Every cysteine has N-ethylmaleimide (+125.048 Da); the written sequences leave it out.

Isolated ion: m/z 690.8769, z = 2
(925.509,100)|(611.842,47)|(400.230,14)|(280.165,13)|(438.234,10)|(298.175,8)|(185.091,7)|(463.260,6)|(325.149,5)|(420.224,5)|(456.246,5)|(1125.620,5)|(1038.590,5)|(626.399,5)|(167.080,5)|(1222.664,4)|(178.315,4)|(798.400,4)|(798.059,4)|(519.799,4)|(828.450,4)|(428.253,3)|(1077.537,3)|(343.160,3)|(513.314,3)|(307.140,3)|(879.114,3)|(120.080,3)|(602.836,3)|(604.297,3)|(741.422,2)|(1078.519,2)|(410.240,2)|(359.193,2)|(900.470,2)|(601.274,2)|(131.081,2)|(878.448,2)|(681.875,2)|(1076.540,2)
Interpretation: SAPSLPSDLIPGAR [0.99]
Mods: none
Chemical formula: C60H101N17O20
Theoretical neutral mass: 1379.7409 Da
Cleavages seen: 9 of 13
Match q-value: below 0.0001
Specificity: one end was not made by the enzyme
Order taken from the database: S1-A2, P11-R14
Interpreted peaks:
a2	131.081
internal-PS-H2O	167.080
internal-PS	185.091
internal-PSL-H2O	280.165
internal-PSL	298.175
b4-H2O	325.149
b4	343.160
y4	400.230
a5	428.253
b5-H2O	438.234
b5	456.246
y9(2+)	463.260
y5	513.314
y10(2+)	519.799
y12-H2O(2+)	602.836
y12(2+)	611.842
y6	626.399
prec-H2O(2+)	681.875
y7	741.422
y8	828.450
y9	925.509
y10	1038.590
y11	1125.620
y12	1222.664

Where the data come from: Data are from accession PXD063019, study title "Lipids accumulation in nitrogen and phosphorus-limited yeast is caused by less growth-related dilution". The study's record names Yarrowia lipolytica and Rhodotorula toruloides. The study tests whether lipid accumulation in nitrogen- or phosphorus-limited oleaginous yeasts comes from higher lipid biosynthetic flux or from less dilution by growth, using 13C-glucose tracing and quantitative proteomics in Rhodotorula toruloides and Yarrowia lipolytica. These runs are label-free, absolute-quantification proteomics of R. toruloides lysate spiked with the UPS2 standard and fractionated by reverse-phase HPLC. The sample: strain: IFO0880; material: cells; method: label-free data-dependent acquisition, Orbitrap Fusion Lumos. The enzyme used for digestion was trypsin. Which fragmentation method? HCD.